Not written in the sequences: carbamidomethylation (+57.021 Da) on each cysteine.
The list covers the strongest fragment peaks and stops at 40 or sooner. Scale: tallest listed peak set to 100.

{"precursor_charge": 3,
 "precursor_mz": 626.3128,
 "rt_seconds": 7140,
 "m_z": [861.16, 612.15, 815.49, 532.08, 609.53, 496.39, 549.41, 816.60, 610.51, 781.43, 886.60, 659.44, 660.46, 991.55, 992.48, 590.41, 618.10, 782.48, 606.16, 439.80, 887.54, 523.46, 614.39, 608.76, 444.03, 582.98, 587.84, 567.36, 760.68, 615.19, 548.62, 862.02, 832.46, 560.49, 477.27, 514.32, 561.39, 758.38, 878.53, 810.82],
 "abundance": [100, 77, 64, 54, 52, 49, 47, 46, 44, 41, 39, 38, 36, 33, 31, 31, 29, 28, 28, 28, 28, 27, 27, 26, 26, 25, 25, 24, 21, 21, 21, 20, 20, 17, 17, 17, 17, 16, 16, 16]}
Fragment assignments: y3 +WYK (496.39), y4 +Y (659.44), y5 +V (758.38), y6 +G (815.49), y7 +A (886.60), y7 2+ (444.03), b7 (781.43), b8 +P (878.53), b8 2+ (439.80), b9 +I (991.55), b10 2+ +A (532.08), b11 2+ +G (560.49), y7 13C (887.54)
Shortlist:
#1 (+43.01)-DGSLHVEPIAGVYWYK [30%]
Precursor neutral mass: 1875.917 Da

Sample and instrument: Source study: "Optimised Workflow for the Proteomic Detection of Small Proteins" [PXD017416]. The origin of the sample is Bacillus subtilis subsp. subtilis str. 168. Sample details: strain: 168 trp+; material: cells; extract: Lys-C digest; method: LTQ Orbitrap Elite, CID. Fragmented using CID. Fragments were measured at unit resolution, so match them within 0.5 m/z.